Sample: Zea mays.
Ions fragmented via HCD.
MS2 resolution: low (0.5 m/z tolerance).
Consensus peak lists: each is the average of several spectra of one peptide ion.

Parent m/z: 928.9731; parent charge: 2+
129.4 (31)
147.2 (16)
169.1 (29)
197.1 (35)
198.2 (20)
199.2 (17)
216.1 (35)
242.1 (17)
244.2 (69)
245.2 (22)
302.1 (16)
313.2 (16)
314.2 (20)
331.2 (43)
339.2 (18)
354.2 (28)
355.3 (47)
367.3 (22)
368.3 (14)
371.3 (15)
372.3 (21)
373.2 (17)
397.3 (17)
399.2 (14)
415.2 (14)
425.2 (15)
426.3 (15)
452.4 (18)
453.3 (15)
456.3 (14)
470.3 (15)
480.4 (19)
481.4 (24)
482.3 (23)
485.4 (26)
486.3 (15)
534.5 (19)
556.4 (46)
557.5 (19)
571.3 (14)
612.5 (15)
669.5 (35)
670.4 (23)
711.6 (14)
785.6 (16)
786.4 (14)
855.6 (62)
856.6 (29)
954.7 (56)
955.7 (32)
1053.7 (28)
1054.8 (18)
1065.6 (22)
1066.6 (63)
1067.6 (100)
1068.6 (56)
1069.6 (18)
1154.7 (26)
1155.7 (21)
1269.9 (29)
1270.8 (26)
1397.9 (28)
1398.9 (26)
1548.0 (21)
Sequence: TNDEGADTVVWLALQPK
Match confidence: 99%
Could also be: none in contention
Modifications: none; Backbone bonds with an ion: 14 of 16
Peak identities:
* 147.2 = y1
* 244.2 = y2
* 372.3 = y3
* 485.4 = y4
* 556.4 = y5
* 669.5 = y6
* 855.6 = y7
* 954.7 = y8
* 1053.7 = y9
* 1154.7 = y10
* 1269.9 = y11
* 1397.9 = y13
* 216.1 = b2
* 331.2 = b3
* 354.2 = y3-18
* 355.3 = y3-17
* 313.2 = b3-18
* 314.2 = b3-17
* 571.3 = b6-17
* 557.5 = y5+i
* 856.6 = y7+i
* 955.7 = y8+i
* 1054.8 = y9+i
* 1155.7 = y10+i
* 1270.8 = y11+i
* 1398.9 = y13+i